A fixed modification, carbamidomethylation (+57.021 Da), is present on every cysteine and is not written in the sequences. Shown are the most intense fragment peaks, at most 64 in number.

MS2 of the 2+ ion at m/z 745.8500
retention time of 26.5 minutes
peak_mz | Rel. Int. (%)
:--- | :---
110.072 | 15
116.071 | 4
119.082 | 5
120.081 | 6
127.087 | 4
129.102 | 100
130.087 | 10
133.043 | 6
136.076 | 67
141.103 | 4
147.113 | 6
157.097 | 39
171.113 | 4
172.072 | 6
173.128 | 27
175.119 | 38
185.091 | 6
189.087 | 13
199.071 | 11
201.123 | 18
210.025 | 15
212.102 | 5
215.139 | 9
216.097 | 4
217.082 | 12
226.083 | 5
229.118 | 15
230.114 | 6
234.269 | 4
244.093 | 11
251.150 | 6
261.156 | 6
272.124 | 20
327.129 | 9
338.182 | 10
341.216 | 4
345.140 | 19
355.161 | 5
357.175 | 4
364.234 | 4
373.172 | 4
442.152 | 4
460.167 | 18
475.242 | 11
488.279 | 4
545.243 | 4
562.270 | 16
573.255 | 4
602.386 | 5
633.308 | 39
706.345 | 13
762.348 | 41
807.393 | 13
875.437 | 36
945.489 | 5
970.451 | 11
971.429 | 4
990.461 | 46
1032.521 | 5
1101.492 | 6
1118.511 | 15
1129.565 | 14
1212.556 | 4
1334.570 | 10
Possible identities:
- (+43.01)-IDTQDIEASHYR, 0.99
Modifications: carbamylation on the N-terminus; Formula: C62H95N19O24; Calculated monoisotopic mass: 1489.6797 Da; Precursor error: +3.8 ppm; Intensity explained: 74%; Cleavages seen: 11 of 11; Protein match: Complement C5 (C5, P01031); Organism: Homo sapiens; Order not shown by the fragments: none
Explained peaks: 110.072 imm. H; 129.102 a1; 136.076 imm. Y; 157.097 b1; 175.119 y1; 189.087 internal DT-CO; 199.071 internal DT-H2O; 201.123 internal DI-CO; 212.102 internal TQ-H2O; 216.097 internal QD-CO; 217.082 internal DT; 229.118 internal DI; 230.114 internal TQ; 244.093 internal QD; 272.124 b2; 327.129 internal DTQ-H2O; 338.182 y2; 345.140 internal DTQ; 355.161 b3-H2O; 357.175 internal QDI; 373.172 b3; 460.167 internal DTQD; 475.242 y3; 545.243 y4-NH3; 562.270 y4; 633.308 y5; 762.348 y6; 875.437 y7; 990.461 y8; 1101.492 y9-NH3; 1118.511 y9

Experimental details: Sample species: Homo sapiens. Sample conditions: material: lung tissue; clinical group: adjacent non-tumor lung; method: label-free LC-MS/MS, Q Exactive, basic reversed-phase fractionation; fraction: bRPLC fraction 01. Proteins were subjected to digestion with trypsin. Fragmentation: HCD.